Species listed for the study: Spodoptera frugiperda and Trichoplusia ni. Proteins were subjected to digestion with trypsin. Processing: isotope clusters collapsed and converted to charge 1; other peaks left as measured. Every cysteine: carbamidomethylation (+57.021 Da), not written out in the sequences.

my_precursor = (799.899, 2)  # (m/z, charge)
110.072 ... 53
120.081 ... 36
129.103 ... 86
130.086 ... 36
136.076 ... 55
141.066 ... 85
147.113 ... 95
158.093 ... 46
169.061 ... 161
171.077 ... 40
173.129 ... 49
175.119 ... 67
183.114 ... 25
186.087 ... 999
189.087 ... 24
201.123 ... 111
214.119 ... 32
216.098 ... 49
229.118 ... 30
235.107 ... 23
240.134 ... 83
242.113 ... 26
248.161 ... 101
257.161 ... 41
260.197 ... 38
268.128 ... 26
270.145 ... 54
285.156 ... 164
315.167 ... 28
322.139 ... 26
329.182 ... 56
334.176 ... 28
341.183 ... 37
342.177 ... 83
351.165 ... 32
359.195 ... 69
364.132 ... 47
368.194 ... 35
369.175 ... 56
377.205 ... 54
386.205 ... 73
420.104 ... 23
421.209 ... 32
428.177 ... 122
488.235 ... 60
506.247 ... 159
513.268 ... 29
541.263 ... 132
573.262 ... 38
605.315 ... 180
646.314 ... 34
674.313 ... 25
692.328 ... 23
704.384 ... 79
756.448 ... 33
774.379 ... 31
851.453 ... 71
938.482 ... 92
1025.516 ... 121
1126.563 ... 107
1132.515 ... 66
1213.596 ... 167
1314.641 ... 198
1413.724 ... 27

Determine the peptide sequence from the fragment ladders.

Taking the precursor at m/z 799.899 with its charge of 2+, we get a neutral mass of 1597.783 Da.

Beginning at water plus a proton (19.018), read the y ions from the C-terminus:
y1 147.113: +128.095 = K
y2 248.161: +101.048 = T
y3 377.205: +129.044 = E
y4 506.247: +129.042 = E
y5 605.315: +99.068 = V
y6 704.384: +99.069 = V
y7 851.453: +147.069 = F
y8 938.482: +87.029 = S
y9 1025.516: +87.034 = S
y10 1126.563: +101.047 = T
y11 1213.596: +87.033 = S
y12 1314.641: +101.045 = T
y13 1413.724: +99.083 = V
Subtract the last y ion from the whole peptide (MH+): 185.07 = maybe A + N, or G + Q; order not shown

Start at 1.007 (a proton) and follow the b series from the N-terminus:
b2 186.087: +185.080 = maybe A + N, or G + Q; order not shown
b3 285.156: +99.069 = V
b4 386.205: +101.049 = T

That gives <gap 185.080>VTSTSSFVVEETK; these steps do not settle the rest.

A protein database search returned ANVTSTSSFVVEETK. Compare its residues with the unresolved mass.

AN weighs 185.080, for the gap of 185.080.
Calculated mass 1597.784 Da; observed 1597.783 Da.

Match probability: 0.99
Matched peaks:
  120.08 immonium F
  129.10 y1-H2O
  130.09 y1-NH3
  147.11 y1
  158.09 a2
  169.06 b2-NH3
  171.08 internal TS-H2O
  173.13 internal VT-CO
  183.11 internal VT-H2O
  186.09 b2
  189.09 internal TS
  201.12 internal VT
  214.12 internal NV
  229.12 internal VE
  235.11 internal SF
  248.16 y2
  257.16 a3
  268.13 b3-NH3
  285.16 b3
  315.17 internal NVT
  322.14 internal SSF
  334.18 internal SFV
  359.20 y3-H2O
  368.19 b4-H2O
  369.18 b4-NH3
  377.21 y3
  386.21 b4
  421.21 internal SSFV
  488.24 y4-H2O
  506.25 y4
  605.32 y5
  704.38 y6
  851.45 y7
  938.48 y8
  1025.52 y9
  1126.56 y10
  1213.60 y11
  1314.64 y12
  1413.72 y13